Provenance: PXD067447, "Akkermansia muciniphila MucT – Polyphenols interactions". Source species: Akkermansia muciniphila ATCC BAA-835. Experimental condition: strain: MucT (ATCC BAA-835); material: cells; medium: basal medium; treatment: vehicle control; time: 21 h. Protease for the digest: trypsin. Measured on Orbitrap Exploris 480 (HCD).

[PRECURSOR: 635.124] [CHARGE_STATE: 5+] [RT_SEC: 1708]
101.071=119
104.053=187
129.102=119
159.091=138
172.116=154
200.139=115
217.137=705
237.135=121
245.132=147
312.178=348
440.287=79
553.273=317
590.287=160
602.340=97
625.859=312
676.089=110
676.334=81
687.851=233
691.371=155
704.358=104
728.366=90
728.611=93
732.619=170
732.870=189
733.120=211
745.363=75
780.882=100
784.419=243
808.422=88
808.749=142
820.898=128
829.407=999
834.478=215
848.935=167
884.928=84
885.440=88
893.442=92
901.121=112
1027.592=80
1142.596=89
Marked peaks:
- 101.071: imm. Q
- 104.053: imm. M
- 159.091: imm. W
- 217.137: a2
- 245.132: b2
- 553.273: y15^3+
- 687.851: y12^2+
- 745.363: y13^2+
- 780.882: y14^2+
- 808.749: b21^3+
- 820.898: y15-17^2+
- 829.407: y15^2+
- 884.928: y16-17^2+
- 893.442: y16^2+
Proposed sequence: MINITRLWTGAEQPADHLRYGQGHGHGR, high
Mods: none
Calculated mass: 3170.5693 Da
Intensity explained: 48%
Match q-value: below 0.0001
From protein: Pre-heme d1 synthase (Amuc_0791, B2UQ90)
Protein positions: 1-28
Precursor neutral mass: 3170.584 Da